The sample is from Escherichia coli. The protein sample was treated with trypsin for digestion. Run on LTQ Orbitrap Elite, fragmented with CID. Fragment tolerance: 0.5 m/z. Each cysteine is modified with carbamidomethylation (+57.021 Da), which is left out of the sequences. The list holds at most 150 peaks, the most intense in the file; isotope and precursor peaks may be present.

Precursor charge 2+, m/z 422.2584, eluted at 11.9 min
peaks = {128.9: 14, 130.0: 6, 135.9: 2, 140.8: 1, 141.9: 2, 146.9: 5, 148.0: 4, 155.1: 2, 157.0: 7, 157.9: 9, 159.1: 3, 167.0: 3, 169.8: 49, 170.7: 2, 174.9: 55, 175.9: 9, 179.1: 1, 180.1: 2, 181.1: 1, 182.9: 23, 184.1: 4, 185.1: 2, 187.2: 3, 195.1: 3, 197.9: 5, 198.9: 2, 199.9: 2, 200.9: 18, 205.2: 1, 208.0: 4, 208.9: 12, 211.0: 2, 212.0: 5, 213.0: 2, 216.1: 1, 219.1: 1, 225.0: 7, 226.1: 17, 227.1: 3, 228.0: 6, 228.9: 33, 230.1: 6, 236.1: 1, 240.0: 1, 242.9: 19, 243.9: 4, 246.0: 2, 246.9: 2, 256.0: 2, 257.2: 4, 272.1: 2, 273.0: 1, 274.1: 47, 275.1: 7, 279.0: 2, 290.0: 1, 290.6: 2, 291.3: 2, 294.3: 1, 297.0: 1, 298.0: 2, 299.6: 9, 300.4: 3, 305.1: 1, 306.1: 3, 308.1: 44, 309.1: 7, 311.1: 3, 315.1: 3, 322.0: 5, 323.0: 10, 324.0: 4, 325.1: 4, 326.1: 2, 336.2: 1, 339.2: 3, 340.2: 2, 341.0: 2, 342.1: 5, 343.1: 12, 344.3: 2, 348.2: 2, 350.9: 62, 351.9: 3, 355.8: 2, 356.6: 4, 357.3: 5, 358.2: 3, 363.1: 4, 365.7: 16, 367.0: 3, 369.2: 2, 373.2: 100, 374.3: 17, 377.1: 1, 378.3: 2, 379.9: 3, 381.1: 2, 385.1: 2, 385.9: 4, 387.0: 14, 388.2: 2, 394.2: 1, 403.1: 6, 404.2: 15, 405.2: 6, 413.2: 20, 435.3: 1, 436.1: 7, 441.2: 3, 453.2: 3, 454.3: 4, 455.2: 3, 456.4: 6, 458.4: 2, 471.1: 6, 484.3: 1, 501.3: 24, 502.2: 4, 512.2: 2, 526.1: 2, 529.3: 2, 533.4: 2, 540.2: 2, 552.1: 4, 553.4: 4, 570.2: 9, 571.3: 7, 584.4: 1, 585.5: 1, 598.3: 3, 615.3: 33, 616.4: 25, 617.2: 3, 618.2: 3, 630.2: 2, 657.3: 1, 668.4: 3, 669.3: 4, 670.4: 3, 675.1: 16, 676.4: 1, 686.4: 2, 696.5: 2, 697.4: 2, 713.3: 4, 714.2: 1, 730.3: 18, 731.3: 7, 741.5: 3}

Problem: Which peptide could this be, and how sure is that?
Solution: IDNKVVR
ID confidence: 99%

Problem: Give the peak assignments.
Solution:
mz,ion
157.0,y1-H2O+
174.9,y1+
200.9,a2+
211.0,b2-H2O+
228.9,b2+
256.0,y2-H2O+
274.1,y2+
308.1,y5++
315.1,a3+
325.1,b3-H2O+
343.1,b3+
365.7,y6++
373.2,y3+
374.3,y3+ isotope
413.2,precursor-H2O++
453.2,b4-H2O+
471.1,b4+
501.3,y4+
502.2,y4+ isotope
570.2,b5+
615.3,y5+
669.3,b6+
713.3,y6-NH3+
714.2,y6-NH3+ isotope
730.3,y6+
731.3,y6+ isotope